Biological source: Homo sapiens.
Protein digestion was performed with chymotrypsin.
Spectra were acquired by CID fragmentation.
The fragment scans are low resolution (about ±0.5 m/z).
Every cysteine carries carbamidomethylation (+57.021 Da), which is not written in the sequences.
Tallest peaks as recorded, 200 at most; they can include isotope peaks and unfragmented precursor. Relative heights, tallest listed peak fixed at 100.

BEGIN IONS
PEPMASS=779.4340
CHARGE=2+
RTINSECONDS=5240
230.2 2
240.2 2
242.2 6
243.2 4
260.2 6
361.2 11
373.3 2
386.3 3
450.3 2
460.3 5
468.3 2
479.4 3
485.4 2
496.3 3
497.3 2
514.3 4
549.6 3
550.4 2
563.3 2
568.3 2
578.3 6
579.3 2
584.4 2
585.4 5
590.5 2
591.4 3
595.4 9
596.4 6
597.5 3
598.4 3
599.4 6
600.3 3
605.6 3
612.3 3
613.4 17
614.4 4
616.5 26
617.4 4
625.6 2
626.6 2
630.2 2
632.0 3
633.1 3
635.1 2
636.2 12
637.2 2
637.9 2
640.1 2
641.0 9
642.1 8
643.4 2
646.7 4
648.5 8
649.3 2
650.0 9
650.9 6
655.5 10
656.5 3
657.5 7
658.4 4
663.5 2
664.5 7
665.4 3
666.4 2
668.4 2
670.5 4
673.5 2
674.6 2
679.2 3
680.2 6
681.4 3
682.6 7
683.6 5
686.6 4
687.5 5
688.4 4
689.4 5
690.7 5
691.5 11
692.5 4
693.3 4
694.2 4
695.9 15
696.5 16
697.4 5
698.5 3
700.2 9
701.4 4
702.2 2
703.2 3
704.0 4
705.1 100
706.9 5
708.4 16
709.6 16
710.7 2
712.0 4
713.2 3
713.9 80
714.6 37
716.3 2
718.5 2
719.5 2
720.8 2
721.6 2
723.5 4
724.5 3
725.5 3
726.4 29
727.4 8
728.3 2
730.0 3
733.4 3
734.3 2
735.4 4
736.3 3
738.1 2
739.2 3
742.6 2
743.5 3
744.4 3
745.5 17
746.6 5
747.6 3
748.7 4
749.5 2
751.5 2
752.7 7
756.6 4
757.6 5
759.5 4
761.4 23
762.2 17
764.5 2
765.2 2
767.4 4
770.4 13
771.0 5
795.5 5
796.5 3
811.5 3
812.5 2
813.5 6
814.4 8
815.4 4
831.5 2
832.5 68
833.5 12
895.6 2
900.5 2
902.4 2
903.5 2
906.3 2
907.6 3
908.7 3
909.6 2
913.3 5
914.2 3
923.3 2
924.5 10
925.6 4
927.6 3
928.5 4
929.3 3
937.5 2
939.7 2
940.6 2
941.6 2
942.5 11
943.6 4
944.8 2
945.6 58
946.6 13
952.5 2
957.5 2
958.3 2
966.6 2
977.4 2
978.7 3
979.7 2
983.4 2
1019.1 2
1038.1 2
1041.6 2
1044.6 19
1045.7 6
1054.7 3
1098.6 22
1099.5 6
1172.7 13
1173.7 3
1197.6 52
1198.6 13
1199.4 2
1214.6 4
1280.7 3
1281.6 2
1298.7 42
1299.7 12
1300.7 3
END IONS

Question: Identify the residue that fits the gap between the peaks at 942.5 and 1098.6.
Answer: Measured gap 156.1 versus residue mass 156.1: a match to arginine (R).

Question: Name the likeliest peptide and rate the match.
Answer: GTVQQVISERVTQL
Assignment confidence: 99%

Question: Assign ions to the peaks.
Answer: 230.2 a3, 260.2 y2, 361.2 y3, 386.3 b4, 460.3 y4, 496.3 b5-18, 514.3 b5, 595.4 b6-18, 613.4 b6, 614.4 b6+i, 616.5 y5, 617.4 y5+i, 650.0 b12^2, 691.5 y12-18^2, 708.4 b7-18, 713.9 b13^2, 726.4 b7, 745.5 y6, 746.6 y6+i, 770.4 parent-18^2, 813.5 b8, 814.4 y7-18, 832.5 y7, 833.5 y7+i, 924.5 b9-18, 927.6 y8-18, 928.5 y8-17, 929.3 y8-17+i, 942.5 b9, 943.6 b9+i, 945.6 y8, 946.6 y8+i, 1044.6 y9, 1045.7 y9+i, 1098.6 b10, 1099.5 b10+i, 1172.7 y10, 1173.7 y10+i, 1197.6 b11, 1198.6 b11+i, 1280.7 b12-18, 1298.7 b12, 1299.7 b12+i

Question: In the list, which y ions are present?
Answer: y2, y3, y4, y5, y6, y7, y8, y9 and y10.

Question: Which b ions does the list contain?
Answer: b4, b5, b6, b7, b8, b9, b10, b11, b12 and b13.

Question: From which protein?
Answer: Collagen alpha-3(VI) chain (COL6A3, P12111), residues 1195 to 1208.

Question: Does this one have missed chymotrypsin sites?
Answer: No missed cleavages.